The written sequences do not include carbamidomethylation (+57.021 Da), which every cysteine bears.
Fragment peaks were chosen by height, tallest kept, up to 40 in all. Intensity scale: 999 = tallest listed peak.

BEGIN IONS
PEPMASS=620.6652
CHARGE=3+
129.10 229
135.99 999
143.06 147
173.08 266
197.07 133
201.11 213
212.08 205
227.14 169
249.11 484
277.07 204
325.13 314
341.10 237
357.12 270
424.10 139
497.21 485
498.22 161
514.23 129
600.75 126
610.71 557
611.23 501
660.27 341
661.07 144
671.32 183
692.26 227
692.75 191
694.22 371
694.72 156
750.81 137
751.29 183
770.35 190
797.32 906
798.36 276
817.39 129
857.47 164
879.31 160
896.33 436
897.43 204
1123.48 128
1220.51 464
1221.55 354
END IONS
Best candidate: YLTVYPNIVHYPQPR
Est. probability: 0.99
Elemental formula: C89H130N22O22
Error: +0.4 ppm
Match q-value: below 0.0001
Source protein: Uncharacterized protein (Tery_1726, Q114T5)
Organism: Trichodesmium erythraeum
Precursor neutral mass: 1858.974 Da
Ions assigned: imm. Y = 135.99; y6 = 797.32; y10++ = 610.71; y4 = 497.21; a2 = 249.11; y10 = 1220.51; y7 = 896.33; y10 M+1 = 1221.55; y5 = 660.27; y6 M+1 = 798.36; y11++ = 692.26; b2 = 277.07; y7 M+1 = 897.43; y4 M+1 = 498.22; y5 M+1 = 661.07; y9 = 1123.48; b10++ = 600.75

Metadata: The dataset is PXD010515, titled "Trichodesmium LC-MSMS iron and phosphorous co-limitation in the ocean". Sample organism: Trichodesmium erythraeum IMS101. Proteolytic enzyme: trypsin. Source instrument: Orbitrap Fusion. MS2 resolution: low (0.5 m/z tolerance).